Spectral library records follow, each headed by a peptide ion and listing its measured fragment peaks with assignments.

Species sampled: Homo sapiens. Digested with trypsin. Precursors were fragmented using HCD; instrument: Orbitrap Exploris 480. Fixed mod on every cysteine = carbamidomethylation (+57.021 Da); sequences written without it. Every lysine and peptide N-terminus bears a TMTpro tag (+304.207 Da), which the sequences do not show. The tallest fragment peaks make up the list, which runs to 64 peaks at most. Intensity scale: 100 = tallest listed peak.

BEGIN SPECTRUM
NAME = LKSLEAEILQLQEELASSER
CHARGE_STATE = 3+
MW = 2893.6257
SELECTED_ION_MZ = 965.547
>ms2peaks
120.081 = 11
136.075 = 5
138.055 = 5
158.092 = 3 [y1-NH3]
175.119 = 22 [y1]
230.170 = 23
233.180 = 4
242.149 = 7 [LQ internal]
305.214 = 13 [tag ion]
323.224 = 14
388.288 = 4
390.302 = 5 [a1]
391.193 = 6 [y3]
418.297 = 15 [b1]
425.803 = 3 [b2²⁺]
451.319 = 10
469.320 = 7 [b3²⁺]
478.224 = 9 [y4]
511.863 = 5
525.861 = 10 [b4²⁺]
549.261 = 11 [y5]
576.385 = 5
590.382 = 24 [b5²⁺]
625.900 = 19 [b6²⁺]
662.346 = 14 [y6]
676.424 = 13
689.921 = 9
690.422 = 100 [b7²⁺]
732.967 = 7
746.467 = 5
746.964 = 62 [b8²⁺]
791.387 = 19 [y7]
803.506 = 34 [b9²⁺]
812.019 = 10
853.536 = 4
867.535 = 27 [b10²⁺]
920.429 = 20 [y8]
924.075 = 6 [b11²⁺]
959.873 = 8 [precursor-NH3³⁺]
1023.635 = 4
1030.477 = 5 [y9-H2O]
1031.466 = 9 [y9-NH3]
1048.488 = 30 [y9]
1161.572 = 35 [y10]
1179.756 = 4 [b5]
1223.713 = 3
1224.719 = 4
1239.171 = 5 [y19²⁺]
1271.620 = 4 [y11-H2O]
1272.608 = 10 [y11-NH3]
1289.631 = 29 [y11]
1333.242 = 4
1336.798 = 3
1338.810 = 4
1361.251 = 9
1367.257 = 5
1367.757 = 15
1379.838 = 6 [b7]
1402.715 = 27 [y12]
1492.919 = 4 [b8]
1515.798 = 10 [y13]
1644.838 = 3 [y14]
1715.870 = 7 [y15]
1844.910 = 4 [y16]
END SPECTRUM
How sure: very strong